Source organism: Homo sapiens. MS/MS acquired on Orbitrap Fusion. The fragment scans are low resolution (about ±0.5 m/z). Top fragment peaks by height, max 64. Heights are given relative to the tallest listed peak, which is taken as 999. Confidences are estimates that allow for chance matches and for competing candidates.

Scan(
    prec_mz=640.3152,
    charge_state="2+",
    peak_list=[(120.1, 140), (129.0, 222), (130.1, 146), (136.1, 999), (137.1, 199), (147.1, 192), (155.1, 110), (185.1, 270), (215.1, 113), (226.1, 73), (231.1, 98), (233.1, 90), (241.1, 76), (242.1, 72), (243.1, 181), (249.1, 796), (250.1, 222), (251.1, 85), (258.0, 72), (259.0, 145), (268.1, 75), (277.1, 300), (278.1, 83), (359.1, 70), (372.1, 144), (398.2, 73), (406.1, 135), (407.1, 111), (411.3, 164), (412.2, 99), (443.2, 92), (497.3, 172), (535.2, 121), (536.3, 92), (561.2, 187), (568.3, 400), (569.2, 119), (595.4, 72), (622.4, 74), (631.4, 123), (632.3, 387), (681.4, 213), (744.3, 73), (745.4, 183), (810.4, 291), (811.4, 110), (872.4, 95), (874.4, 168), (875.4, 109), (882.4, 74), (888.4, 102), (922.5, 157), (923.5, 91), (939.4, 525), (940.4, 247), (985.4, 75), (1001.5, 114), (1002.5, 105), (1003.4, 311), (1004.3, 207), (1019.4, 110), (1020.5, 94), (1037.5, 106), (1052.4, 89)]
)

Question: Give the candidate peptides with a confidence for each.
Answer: YLEEIATQM[+15.9949]R[+10.0083] (confidence 99%)

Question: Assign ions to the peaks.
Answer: 185.1 [y1], 249.1 [a2], 259.0 [b2-H2O], 277.1 [b2], 406.1 [b3], 535.2 [b4], 561.2 [y4], 631.4 [parent-H2O 2+], 632.3 [y5], 745.4 [y6], 874.4 [y7], 875.4 [y7 M+1], 985.4 [y8-H2O], 1003.4 [y8], 1004.3 [y8 M+1]

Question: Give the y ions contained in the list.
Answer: y1, y4, y5, y6, y7 and y8.